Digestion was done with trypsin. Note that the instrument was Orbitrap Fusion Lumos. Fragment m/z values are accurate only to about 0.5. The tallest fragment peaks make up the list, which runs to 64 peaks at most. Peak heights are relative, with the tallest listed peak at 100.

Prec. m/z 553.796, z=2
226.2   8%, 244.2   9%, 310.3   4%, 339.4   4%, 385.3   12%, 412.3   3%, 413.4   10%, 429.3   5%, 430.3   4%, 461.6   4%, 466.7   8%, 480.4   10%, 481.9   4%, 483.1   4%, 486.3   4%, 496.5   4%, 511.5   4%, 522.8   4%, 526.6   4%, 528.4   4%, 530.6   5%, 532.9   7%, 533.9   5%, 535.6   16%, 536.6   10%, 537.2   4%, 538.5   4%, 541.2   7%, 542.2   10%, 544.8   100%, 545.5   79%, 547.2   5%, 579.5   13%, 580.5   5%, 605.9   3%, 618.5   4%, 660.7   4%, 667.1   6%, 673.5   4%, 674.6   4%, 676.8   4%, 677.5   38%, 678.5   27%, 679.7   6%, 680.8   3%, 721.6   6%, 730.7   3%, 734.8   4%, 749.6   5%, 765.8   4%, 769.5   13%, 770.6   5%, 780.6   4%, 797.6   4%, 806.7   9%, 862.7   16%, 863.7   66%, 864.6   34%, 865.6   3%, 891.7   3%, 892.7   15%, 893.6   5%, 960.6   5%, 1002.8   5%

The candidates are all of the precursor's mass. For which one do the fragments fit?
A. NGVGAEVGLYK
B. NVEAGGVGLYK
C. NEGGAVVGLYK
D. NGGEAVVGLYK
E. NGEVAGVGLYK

C, peptide NEGGAVVGLYK.

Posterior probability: 0.99
Fragment annotation: b2-H2O+ (226.2), b2+ (244.2), y2+ (310.3), b5-NH3+ (412.3), b5+ (429.3), y4+ (480.4), b6+ (528.4), prec-H2O++ (544.8), y5+ (579.5), y5+ isotope (580.5), y6+ (678.5), y6+ isotope (679.7), y7+ (749.6), a9+ (769.5), b9+ (797.6), y8+ (806.7), y9+ (863.7), y9+ isotope (864.6), b10+ (960.6)